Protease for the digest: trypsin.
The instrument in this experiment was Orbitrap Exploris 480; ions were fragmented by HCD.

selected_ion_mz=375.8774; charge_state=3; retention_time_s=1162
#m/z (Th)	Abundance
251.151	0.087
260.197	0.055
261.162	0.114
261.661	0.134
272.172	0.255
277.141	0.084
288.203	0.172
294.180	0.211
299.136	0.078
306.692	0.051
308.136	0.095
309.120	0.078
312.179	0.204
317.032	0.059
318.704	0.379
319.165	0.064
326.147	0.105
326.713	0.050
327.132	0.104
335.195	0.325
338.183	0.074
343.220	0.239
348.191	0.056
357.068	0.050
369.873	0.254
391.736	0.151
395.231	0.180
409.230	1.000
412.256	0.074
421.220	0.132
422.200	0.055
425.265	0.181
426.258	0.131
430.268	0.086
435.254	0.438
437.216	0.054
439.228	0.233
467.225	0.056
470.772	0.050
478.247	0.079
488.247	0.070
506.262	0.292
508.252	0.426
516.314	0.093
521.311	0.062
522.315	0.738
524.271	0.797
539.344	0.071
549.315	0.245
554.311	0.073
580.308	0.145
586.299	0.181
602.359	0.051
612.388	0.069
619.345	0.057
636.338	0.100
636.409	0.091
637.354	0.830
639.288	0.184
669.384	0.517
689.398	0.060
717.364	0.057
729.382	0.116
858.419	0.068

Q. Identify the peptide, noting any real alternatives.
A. QGASLFIHRP (confident, 99%)

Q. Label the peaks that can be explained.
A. 272.172 = y2; 409.230 = y3; 522.315 = y4; 261.661 = y4²⁺; 669.384 = y5; 335.195 = y5²⁺; 391.736 = y6²⁺; 435.254 = y7²⁺; 470.772 = y8²⁺; 326.147 = b4-H2O; 327.132 = b4-NH3; 439.228 = b5-H2O; 586.299 = b6-H2O; 369.873 = precursor-H2O³⁺; 348.191 = internal SLF